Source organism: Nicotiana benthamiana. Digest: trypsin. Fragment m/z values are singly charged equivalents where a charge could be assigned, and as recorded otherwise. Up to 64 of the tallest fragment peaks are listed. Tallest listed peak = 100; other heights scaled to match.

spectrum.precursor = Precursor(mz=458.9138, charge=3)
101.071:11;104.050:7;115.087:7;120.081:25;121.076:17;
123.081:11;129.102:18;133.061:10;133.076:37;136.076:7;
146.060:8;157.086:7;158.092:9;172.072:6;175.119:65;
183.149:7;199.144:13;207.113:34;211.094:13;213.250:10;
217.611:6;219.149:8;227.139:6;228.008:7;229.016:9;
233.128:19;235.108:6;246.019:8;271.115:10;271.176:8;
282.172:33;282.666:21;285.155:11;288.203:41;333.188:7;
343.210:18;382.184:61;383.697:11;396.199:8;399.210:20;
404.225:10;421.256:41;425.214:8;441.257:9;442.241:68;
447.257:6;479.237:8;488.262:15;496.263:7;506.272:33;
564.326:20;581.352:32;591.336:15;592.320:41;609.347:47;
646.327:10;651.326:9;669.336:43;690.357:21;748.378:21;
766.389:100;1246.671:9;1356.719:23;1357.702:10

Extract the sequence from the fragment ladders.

The neutral mass calculated from the precursor m/z 458.9138 and charge 3+ is 1373.720 Da.

y ions, from the C-terminus, starting at water plus a proton (19.018):
y1 175.119: +156.101 = R
y2 288.203: +113.084 = L/I
y ion 506.272: +218.069 = maybe A + M(+15.99), or M + S; order not shown
y ion 669.336: +163.064 = Y
y ion 766.389: +97.053 = P
y ion 1246.671: +480.282 = a gap (residues unknown)
Mass difference, last y ion to MH+: 128.06 = Q

We read the b series from the N-terminus, starting from a proton (1.007):
b ion 399.210: +398.203 = a gap (residues unknown)
b ion 496.263: +97.053 = P
b ion 609.347: +113.084 = L/I

Joining the ladders at b 399.210 and y 1246.671: 270.15 = maybe N + R; order not shown

So far the sequence reads Q<270.15>PLPY<218.069>LR, with masses in place of the unread parts. L stands for leucine or isoleucine, which have the same mass.

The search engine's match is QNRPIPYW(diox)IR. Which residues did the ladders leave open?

270.15 = NR (calculated 270.144)
218.069 = W(diox) (calculated 218.069)
The peptide's calculated mass is 1373.720 Da.

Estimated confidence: 90%
Peak identities: 101.071 -> a1+; 136.076 -> imm Y; 158.092 -> y1-NH3+; 175.119 -> y1+; 271.176 -> y2-NH3+; 288.203 -> y2+; 382.184 -> b3-NH3+; 383.697 -> y5++; 399.210 -> b3+; 479.237 -> b4-NH3+; 488.262 -> y3-H2O+; 496.263 -> b4+; 506.272 -> y3+; 581.352 -> a5+; 591.336 -> b5-H2O+; 592.320 -> b5-NH3+; 609.347 -> b5+; 651.326 -> y4-H2O+; 669.336 -> y4+; 766.389 -> y5+; 1246.671 -> y9+